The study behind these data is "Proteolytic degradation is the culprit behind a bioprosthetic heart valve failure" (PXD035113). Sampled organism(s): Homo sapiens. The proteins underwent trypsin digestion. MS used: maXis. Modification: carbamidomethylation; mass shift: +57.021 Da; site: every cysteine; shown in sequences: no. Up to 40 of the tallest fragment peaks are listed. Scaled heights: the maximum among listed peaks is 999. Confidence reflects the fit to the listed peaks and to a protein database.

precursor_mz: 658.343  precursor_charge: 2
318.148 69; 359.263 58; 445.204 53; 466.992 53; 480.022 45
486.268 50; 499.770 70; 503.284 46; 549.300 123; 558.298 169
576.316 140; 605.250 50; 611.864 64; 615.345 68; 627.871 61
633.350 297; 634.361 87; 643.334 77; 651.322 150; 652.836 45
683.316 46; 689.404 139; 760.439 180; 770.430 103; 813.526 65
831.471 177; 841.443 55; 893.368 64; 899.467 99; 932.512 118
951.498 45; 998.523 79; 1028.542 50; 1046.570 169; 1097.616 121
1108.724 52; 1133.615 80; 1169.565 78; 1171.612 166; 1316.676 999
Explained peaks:
* 633.350 = y5
* 770.430 = y6 +H
* 899.467 = y7 +E
* 998.523 = y8 +V
* 499.770 = y8 2+
* 1097.616 = y9 +V
* 549.300 = y9 2+
* 318.148 = b3 +SMV
* 683.316 = b6 +VEH
* 1169.565 = b10
* 615.345 = y5-H2O
Peptide matches:
1. SMVVEHPEFLK	0.99
Elemental formula: C60H94N14O17S
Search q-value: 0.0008
Organism: Homo sapiens